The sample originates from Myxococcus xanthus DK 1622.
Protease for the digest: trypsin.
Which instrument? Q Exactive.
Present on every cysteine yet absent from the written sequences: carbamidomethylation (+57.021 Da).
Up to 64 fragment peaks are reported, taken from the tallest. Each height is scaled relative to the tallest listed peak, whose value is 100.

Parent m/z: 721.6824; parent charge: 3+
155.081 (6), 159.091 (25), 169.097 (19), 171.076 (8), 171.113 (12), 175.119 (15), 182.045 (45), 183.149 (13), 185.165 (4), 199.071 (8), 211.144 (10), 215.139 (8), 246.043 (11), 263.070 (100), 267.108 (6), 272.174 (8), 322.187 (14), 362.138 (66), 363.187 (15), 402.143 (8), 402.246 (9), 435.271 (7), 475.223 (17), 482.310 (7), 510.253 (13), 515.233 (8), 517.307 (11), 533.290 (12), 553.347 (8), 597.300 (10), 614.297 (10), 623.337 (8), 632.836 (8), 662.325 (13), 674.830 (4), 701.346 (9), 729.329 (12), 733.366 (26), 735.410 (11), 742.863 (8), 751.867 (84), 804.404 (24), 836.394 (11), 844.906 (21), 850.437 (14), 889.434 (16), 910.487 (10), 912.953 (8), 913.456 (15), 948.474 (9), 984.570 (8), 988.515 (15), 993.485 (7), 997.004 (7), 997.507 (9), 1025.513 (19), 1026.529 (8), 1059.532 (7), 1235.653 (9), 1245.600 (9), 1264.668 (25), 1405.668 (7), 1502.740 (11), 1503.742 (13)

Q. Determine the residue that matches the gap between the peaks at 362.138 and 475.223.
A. The gap comes to 113.085. The residue that fits is leucine or isoleucine (L/I), residue mass 113.084.

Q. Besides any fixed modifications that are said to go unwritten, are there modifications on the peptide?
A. Yes, the peptide is modified: oxidation on M2.

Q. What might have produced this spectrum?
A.
1. DM[Oxidation]VLWPGSCIVHEIFSEK (confidence 0.99)

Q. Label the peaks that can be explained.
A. int PG = 155.081, imm(W) = 159.091, b_2-CH4SO = 199.071, b_2 = 263.070, int HE = 267.108, b_3 = 362.138, y_3 = 363.187, int PGSC = 402.143, b_4 = 475.223, y_4 = 510.253, b_5-CH4SO = 597.300, int PGSCIV = 614.297, y_5 = 623.337, y_11++ = 674.830, y_13-H2O++ = 742.863, y_13++ = 751.867, y_14-NH3++ = 836.394, y_14++ = 844.906, y_7 = 889.434, y_8 = 988.515, y_12 = 1405.668, y_13 = 1502.740, y_13 isotope = 1503.742
Likely co-fragmented peptide: FPTVDASLIDEGLAAEMGAVR, charge 3, m/z 721.36; its peaks: y_1 = 175.119, y_4 = 402.246, y_6 = 662.325, y_7 = 733.366, y_8 = 804.404, b_10 = 1059.532, b_12 = 1245.600